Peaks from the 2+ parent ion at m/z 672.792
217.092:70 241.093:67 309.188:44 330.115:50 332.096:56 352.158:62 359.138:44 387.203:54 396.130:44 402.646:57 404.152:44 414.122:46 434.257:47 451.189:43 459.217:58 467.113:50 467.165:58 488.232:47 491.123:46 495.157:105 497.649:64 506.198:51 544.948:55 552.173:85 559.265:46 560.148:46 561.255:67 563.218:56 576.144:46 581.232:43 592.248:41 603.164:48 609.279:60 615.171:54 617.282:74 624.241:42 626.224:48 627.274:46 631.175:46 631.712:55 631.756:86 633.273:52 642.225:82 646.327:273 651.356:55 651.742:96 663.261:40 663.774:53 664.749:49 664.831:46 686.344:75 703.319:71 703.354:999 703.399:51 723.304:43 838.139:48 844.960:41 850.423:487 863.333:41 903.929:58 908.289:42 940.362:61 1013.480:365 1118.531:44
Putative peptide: GGGC(cam)YFGPDVTSK
Certainty: highly likely
Elemental formula: C58H85N15O20S
Calculated mass: 1343.5816 Da
Matched intensity: 46%
Bonds covered: 5 of 12
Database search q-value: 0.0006
Neutral mass: 1343.569 Da
Order not fixed by the main ion series: G1-C4, P8-D9, V10-K13
Assignments: b_4 332.10; y_4 434.26; a_5 467.17; b_5 495.16; b_6 642.23; y_6 646.33; y_7 703.35; y_8 850.42; y_9 1013.48

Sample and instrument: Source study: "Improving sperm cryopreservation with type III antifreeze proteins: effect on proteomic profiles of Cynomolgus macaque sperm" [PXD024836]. The sample: organism: Macaca fascicularis; material: sperm. Proteolysis: trypsin. The instrument was timsTOF Pro.